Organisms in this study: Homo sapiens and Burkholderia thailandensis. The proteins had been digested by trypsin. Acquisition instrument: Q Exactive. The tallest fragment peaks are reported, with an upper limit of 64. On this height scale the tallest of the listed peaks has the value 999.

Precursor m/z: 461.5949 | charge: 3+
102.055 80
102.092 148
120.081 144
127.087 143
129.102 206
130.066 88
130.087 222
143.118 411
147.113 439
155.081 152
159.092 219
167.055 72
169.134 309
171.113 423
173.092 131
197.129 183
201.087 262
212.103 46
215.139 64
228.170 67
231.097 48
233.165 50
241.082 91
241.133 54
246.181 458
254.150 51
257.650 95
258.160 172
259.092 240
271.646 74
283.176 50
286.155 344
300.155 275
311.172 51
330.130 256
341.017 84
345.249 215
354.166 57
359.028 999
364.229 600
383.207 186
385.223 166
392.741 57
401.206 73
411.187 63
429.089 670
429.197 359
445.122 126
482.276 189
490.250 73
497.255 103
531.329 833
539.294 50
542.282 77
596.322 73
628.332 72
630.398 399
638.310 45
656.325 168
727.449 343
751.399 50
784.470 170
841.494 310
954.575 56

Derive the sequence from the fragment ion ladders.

From precursor m/z 461.5949 and charge 3+, the neutral mass comes to 1381.763 Da.

For the y series, read from the C-terminus and start from water plus a proton (19.018):
y1 147.113: +128.095 = K
y2 246.181: +99.068 = V
y3 345.249: +99.068 = V
y4 531.329: +186.080 = W
y5 630.398: +99.069 = V
y6 727.449: +97.051 = P
y7 784.470: +57.021 = G
y8 841.494: +57.024 = G
y9 954.575: +113.081 = L/I
Mass difference, last y ion to MH+: 428.20 = an unresolved gap

Beginning at a proton (1.007), read the b ions from the N-terminus:
b2 171.113: +170.106 = a gap (could be A + V, or G + L/I, in either order)
b3 300.155: +129.042 = E
b4 429.197: +129.042 = E
b5 542.282: +113.085 = L/I
b(n) 656.325: +114.043 = maybe N, or G + G

The steps fix [170.106]EELGGPVWVVK, where a mass stands for residues that they leave open. L is written for L/I.

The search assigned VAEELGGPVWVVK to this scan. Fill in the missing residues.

The gap of 170.106 is VA, calculated 170.106.
Whole peptide: calculated 1381.761 Da, measured 1381.763.

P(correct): 0.99
Interpreted peaks: y1 = 147.113 | y2 = 246.181 | y3 = 345.249 | y4 = 531.329 | y5 = 630.398 | y6 = 727.449 | y6²⁺ = 364.229 | y7 = 784.470 | y7²⁺ = 392.741 | y8 = 841.494 | y9 = 954.575 | b2 = 171.113 | b3 = 300.155 | b4 = 429.197 | b5 = 542.282 | b7 = 656.325 | y1-H2O = 129.102 | y1-NH3 = 130.087 | y2-H2O = 228.170 | b4-H2O = 411.187 | b7-H2O = 638.310 | a2 = 143.118 | a4 = 401.206 | a7 = 628.332 | int(GP-CO) = 127.087 | int(GP) = 155.081 | int(PV-CO) = 169.134 | int(AE-CO) = 173.092 | int(PV) = 197.129 | int(AE) = 201.087 | int(GGP) = 212.103 | int(EE-CO) = 231.097 | int(EE-H2O) = 241.082 | int(GPV) = 254.150 | int(VW-CO) = 258.160 | int(EE) = 259.092 | int(VW) = 286.155 | int(GGPV) = 311.172 | int(AEE) = 330.130 | int(PVW) = 383.207 | int(VWV) = 385.223 | int(PVWV) = 482.276 | imm(E) = 102.055 | imm(W) = 159.092